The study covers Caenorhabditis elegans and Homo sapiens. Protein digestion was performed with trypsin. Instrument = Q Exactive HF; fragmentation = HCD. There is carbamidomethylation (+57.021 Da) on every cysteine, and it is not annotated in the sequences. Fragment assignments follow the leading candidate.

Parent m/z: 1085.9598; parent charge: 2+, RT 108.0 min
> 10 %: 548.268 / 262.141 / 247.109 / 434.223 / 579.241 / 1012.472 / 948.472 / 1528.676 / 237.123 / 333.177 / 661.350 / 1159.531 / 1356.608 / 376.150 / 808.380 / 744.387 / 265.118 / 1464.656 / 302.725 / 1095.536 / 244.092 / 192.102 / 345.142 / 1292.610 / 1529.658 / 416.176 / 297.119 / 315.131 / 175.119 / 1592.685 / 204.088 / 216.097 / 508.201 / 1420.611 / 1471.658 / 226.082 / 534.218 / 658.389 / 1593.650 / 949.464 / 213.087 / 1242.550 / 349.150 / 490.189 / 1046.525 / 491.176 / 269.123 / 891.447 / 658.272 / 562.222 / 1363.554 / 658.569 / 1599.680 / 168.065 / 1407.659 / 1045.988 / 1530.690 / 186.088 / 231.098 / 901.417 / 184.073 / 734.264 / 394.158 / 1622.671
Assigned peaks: 262.141 [y_2 +DK], 333.177 [y_3 +A], 434.223 [y_4 +T], 548.268 [y_5 +N], 661.350 [y_6 +I], 808.380 [y_7 +M[Oxidation]], 1012.472 [y_9 +GF], 1159.531 [y_10 +F], 1420.611 [y_13 +GGM[Oxidation]], 1592.685 [y_15 +GD], 265.118 [b_2 +YT], 394.158 [b_3 +E], 508.201 [b_4 +N], 579.241 [b_5 +A], 744.387 [y_7-CH4SO], 948.472 [y_9-CH4SO], 1095.536 [y_10-CH4SO], 1528.676 [y_15-CH4SO], 247.109 [b_2-H2O], 376.150 [b_3-H2O], 490.189 [b_4-H2O], 491.176 [b_4-NH3], 562.222 [b_5-NH3], 734.264 [b_7-NH3], 237.123 [a_2], 186.088 [NA internal], 213.087 [TE-H2O internal], 216.097 [NT internal], 226.082 [EN-H2O internal], 231.098 [TE internal], 244.092 [EN internal], 297.119 [ENA-H2O internal], 315.131 [ENA internal], 345.142 [TEN internal], 416.176 [TENA internal]
Match: YTENAGDGGM[Oxidation]FGFM[Oxidation]INTADK (99%)
PTMs: oxidation on M10 and oxidation on M14 | Formula: C92H135N23O34S2 | Precursor error: +3.1 ppm | Cleavages seen: 13 of 19 | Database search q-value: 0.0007 | Protein match: Amine oxidase (C34H4.1, O45144) | Observed mass: 2169.905 Da